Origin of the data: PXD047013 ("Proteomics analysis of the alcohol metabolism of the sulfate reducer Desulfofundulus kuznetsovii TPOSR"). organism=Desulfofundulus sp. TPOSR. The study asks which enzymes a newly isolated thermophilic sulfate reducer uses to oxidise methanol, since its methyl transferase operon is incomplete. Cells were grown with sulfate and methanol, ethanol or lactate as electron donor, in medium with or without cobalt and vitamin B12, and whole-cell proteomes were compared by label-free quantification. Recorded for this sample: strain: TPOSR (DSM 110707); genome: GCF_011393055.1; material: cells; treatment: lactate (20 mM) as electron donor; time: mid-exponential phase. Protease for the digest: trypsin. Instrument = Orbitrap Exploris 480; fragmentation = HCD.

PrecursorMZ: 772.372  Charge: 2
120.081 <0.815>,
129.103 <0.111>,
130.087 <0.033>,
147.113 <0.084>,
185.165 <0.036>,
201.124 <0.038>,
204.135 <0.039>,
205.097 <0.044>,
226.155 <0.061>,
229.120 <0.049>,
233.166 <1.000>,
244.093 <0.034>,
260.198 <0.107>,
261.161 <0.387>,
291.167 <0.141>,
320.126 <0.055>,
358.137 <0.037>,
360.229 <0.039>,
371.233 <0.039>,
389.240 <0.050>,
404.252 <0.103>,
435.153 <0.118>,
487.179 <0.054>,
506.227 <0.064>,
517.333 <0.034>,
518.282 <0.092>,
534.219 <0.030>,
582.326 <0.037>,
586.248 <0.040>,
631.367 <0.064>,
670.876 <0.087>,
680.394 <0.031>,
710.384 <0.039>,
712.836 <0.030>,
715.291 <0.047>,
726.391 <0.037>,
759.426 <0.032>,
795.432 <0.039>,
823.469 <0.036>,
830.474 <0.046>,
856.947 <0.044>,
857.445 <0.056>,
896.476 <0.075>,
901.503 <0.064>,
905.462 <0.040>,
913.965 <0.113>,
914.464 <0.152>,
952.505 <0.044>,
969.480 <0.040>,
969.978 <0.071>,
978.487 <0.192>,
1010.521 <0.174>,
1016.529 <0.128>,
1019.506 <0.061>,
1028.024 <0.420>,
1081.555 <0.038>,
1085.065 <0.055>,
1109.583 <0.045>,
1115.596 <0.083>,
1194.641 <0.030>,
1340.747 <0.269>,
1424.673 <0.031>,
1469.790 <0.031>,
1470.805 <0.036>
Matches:
- FGDDVNTDYIISGK (secure, 99%)
Elemental formula: C68H102N16O25
Calculated monoisotopic mass: 1542.7202 Da
Bonds covered: 12 of 13
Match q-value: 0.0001
From protein: 3-isopropylmalate dehydratase small subunit (leuD, A0A1M6IT39)
Position in protein: 10-23
Stretches of unproven order: F1-G2
Annotation: {"147.113": "y1", "204.135": "y2", "291.167": "y3", "404.252": "y4", "517.333": "y5", "680.394": "y6", "795.432": "y7", "896.476": "y8", "1010.521": "y9", "1109.583": "y10", "205.097": "b2", "320.126": "b3", "435.153": "b4", "534.219": "b5", "129.103": "y1-18", "130.087": "y1-17", "506.227": "a5", "371.233": "int(IISG)", "120.081": "immonium F"}